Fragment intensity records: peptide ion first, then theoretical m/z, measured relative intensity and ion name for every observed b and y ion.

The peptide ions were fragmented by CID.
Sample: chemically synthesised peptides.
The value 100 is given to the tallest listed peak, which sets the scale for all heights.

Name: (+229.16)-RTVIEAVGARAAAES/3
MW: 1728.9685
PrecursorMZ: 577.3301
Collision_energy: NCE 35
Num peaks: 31
244.163 6 b2^2
293.697 6 b3^2
350.239 9 b4^2
386.271 3 b1
414.761 100 b5^2
448.204 3 y5
450.279 44 b6^2
451.738 12 y10^2
487.319 6 b2
499.813 78 b7^2
516.259 3 y11^2
528.324 28 b8^2
563.843 25 b9^2
572.801 3 y12^2
586.387 3 b3
604.305 3 y6
641.893 16 b10^2
672.859 6 y14^2
675.342 16 y7
677.412 6 b11^2
699.471 12 b4
712.930 22 b12^2
732.363 91 y8
748.449 59 b13^2
812.970 100 b14^2
828.514 12 b5
831.432 22 y9
899.551 19 b6
902.469 31 y10
998.620 3 b7
1031.512 6 y11

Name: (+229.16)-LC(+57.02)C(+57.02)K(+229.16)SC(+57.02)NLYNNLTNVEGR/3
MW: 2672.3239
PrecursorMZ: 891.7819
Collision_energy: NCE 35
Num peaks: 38
343.254 10 b1
361.183 4 y3
460.251 4 y4
503.285 6 b2
510.790 7 b4^2
554.306 9 b5^2
574.294 9 y5
634.322 16 b6^2
663.316 3 b3
675.342 26 y6
691.343 100 b7^2
747.885 79 b8^2
783.870 1 y13^2
788.426 17 y7
827.386 2 y14^2
829.417 57 b9^2
902.469 16 y8
943.460 68 b11^2
1000.002 28 b12^2
1006.015 4 y15^2
1016.512 37 y9
1020.573 8 b4
1050.526 19 b13^2
1086.030 17 y16^2
1107.605 40 b5
1157.081 28 b15^2
1166.046 43 y17^2
1179.575 41 y10
1221.603 52 b16^2
1250.113 28 b17^2
1267.636 2 b6
1292.659 12 y11
1381.679 3 b7
1406.702 7 y12
1494.763 3 b8
1566.733 3 y13
1653.765 3 y14
1657.826 2 b9

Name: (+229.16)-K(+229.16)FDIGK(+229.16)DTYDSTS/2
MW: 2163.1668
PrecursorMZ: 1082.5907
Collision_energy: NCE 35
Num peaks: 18
587.428 5 b1
688.947 5 b6^2
734.497 2 b2
746.461 40 b7^2
788.294 1 y7
796.984 3 b8^2
849.523 40 b3
878.516 9 b9^2
936.030 100 b10^2
962.608 4 b4
979.546 6 b11^2
1019.629 3 b5
1030.069 4 b12^2
1202.574 5 y9
1315.658 20 y10
1430.685 2 y11
1491.914 1 b7
1577.753 3 y12

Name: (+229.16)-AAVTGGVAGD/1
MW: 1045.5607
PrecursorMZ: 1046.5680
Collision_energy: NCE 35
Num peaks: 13
301.207 4 b1
372.244 17 b2
471.313 39 b3
475.215 2 y6
572.361 24 b4
576.262 2 y7
629.382 16 b5
675.331 1 y8
686.403 62 b6
746.368 2 y9
785.472 100 b7
856.509 77 b8
913.530 39 b9

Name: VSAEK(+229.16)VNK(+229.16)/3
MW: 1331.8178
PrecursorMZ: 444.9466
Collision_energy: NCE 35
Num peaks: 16
187.108 5 b2
245.663 4 y2^2
258.145 3 b3
295.197 3 y3^2
372.726 58 b5^2
376.276 43 y1
387.187 9 b4
422.260 71 b6^2
473.826 26 y4^2
479.282 14 b7^2
490.319 100 y2
538.347 21 y5^2
573.866 34 y6^2
589.387 40 y3
617.382 14 y7^2
744.445 5 b5

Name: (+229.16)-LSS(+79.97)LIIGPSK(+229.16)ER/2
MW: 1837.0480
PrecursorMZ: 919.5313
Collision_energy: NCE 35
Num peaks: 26
304.162 2 y2
343.254 14 b1
430.286 10 b2
564.851 2 y8^2
597.285 2 b3
621.393 2 y9^2
661.419 7 y3
704.892 4 y10^2
710.369 4 b4
748.451 6 y4
767.954 3 b10^2
823.453 40 b5
832.475 16 b11^2
845.504 35 y5
902.526 100 y6
936.537 31 b6
993.558 8 b7
1015.610 61 y7
1090.611 2 b8
1128.694 21 y8
1177.643 2 b9
1241.778 31 y9
1408.776 3 y10
1495.808 4 y11
1534.901 1 b10
1663.944 9 b11

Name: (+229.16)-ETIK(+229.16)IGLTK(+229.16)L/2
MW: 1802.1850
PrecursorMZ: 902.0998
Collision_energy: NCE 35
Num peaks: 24
359.213 14 b1
460.260 16 b2
489.360 20 y2
522.347 3 b5^2
550.858 5 b6^2
573.345 15 b3
590.407 31 y3
607.400 6 b7^2
615.931 19 y7^2
657.924 9 b8^2
672.473 14 y8^2
703.492 13 y4
722.997 59 y9^2
760.513 100 y5
836.552 74 b9^2
873.597 53 y6
930.602 80 b4
1043.687 61 b5
1100.708 20 b6
1213.792 25 b7
1230.855 37 y7
1314.840 16 b8
1343.939 12 y8
1444.987 21 y9

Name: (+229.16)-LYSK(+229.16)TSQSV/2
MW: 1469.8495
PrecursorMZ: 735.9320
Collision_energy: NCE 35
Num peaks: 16
343.254 21 b1
475.807 12 b4^2
506.318 17 b2
521.257 2 y5
526.331 20 b5^2
564.809 2 y8^2
569.847 28 b6^2
593.350 7 b3
633.877 100 b7^2
677.393 56 b8^2
878.514 8 y6
950.608 4 b4
965.547 24 y7
1051.655 2 b5
1128.610 37 y8
1138.687 4 b6

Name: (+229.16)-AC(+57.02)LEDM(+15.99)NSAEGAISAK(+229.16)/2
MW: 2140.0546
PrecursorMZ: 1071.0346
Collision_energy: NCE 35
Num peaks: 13
376.276 20 y1
447.313 10 y2
534.345 40 y3
647.429 20 y4
703.365 20 b4
775.488 50 y6
818.392 100 b5
904.530 20 y7
975.567 10 y8
1176.642 10 y10
1323.678 30 y11
1366.582 20 b10
1607.724 10 b13

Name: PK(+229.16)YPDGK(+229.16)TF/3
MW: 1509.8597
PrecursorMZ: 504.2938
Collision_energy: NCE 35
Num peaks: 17
166.086 1 y1
267.134 3 y2
309.694 6 b3^2
358.221 5 b4^2
415.734 51 b5^2
444.245 2 b6^2
447.250 100 y6^2
455.318 28 b2
528.782 14 y7^2
618.381 42 b3
622.874 6 b7^2
624.392 3 y3
673.398 2 b8^2
681.413 19 y4
707.411 3 y8^2
796.440 8 y5
893.493 11 y6

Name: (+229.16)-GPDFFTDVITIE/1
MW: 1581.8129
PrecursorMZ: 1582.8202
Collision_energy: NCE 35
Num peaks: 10
499.271 17 b3
646.340 6 b4
793.408 10 b5
894.456 6 b6
937.488 1 y8
1009.483 100 b7
1108.551 57 b8
1221.635 65 b9
1322.683 26 b10
1435.767 22 b11